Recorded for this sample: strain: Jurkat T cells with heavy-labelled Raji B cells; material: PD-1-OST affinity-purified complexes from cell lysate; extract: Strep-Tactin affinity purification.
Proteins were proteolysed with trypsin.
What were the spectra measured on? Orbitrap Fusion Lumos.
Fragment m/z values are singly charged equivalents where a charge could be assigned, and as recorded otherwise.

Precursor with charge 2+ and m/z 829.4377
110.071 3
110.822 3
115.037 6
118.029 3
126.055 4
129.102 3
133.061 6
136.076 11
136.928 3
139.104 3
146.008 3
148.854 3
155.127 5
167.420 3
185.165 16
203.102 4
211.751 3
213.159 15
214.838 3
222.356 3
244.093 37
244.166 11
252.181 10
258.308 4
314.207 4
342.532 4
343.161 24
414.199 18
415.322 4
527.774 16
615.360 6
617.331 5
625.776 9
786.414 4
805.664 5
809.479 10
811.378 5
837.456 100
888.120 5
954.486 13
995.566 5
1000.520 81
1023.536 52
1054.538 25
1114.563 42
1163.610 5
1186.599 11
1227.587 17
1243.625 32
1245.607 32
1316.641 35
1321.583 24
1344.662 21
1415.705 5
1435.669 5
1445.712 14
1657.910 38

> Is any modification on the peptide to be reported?
The answer is yes: a heavy SILAC label on K15.

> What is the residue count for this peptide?
It has 15 residues.

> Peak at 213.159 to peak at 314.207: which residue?
The observed gap, 101.048, agrees with the residue mass of threonine (T), 101.048.

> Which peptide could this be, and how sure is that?
1. VLTTGYWPTQSATPK[+8.0142] (99%)

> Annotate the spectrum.
* 136.076 = imm. Y
* 155.127 = y1
* 185.165 = a2
* 213.159 = b2
* 252.181 = y2
* 314.207 = b3
* 414.199 = int PTQS
* 617.331 = b6-H2O
* 837.456 = y8
* 1023.536 = y9
* 1186.599 = y10
* 1243.625 = y11
* 1344.662 = y12
* 1445.712 = y13